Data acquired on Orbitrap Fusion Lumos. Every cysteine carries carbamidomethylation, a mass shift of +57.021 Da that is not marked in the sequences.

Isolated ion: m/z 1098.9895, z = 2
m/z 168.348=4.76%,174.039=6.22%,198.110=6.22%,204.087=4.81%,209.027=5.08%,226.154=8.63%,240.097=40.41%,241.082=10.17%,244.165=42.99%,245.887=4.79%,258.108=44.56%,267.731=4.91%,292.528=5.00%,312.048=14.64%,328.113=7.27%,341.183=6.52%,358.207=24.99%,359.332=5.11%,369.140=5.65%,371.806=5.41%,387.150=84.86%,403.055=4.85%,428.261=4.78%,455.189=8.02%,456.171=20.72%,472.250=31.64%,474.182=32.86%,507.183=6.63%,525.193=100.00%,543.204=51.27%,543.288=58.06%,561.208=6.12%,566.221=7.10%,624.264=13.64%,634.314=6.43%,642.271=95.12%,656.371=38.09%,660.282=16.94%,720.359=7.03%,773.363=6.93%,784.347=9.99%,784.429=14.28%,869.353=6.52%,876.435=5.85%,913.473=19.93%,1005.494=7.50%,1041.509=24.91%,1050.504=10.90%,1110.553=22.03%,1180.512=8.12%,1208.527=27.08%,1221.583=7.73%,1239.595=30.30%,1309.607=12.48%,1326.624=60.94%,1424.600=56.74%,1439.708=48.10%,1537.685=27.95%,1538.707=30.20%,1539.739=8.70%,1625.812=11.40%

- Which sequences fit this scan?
  (ac)-SQESSVLSES(ph)QEQLANNPK
Assignment confidence: 99%
Close rivals: none

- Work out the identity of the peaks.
  m/z 244.165: y2 +PK
m/z 358.207: y3 +N
m/z 472.250: y4 +N
m/z 543.288: y5 +A
m/z 656.371: y6 +L
m/z 784.429: y7 +Q
m/z 913.473: y8 +E
m/z 1208.527: y10 +S(ph)Q
m/z 1424.600: y12 +SE
m/z 1537.685: y13 +L
m/z 258.108: b2 +(ac)-SQ
m/z 387.150: b3 +E
m/z 474.182: b4 +S
m/z 660.282: b6 +SV
m/z 773.363: b7 +L
m/z 226.154: y2-H2O
m/z 341.183: y3-NH3
m/z 1110.553: y10-H3PO4
m/z 1239.595: y11-H3PO4
m/z 1326.624: y12-H3PO4
m/z 1439.708: y13-H3PO4
m/z 720.359: y13-H3PO4(2+)
m/z 1625.812: y15-H3PO4
m/z 240.097: b2-H2O
m/z 241.082: b2-NH3
m/z 369.140: b3-H2O
m/z 456.171: b4-H2O
m/z 543.204: b5-H2O
m/z 642.271: b6-H2O
m/z 1538.707: y13+i

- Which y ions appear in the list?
  y2, y3, y4, y5, y6, y7, y8, y10, y12 and y13.

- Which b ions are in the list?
  b2, b3, b4, b6 and b7.

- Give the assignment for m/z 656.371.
  The peak at m/z 656.371 is the ion y6, which here means the last 6 residues (LANNPK), charge 1+.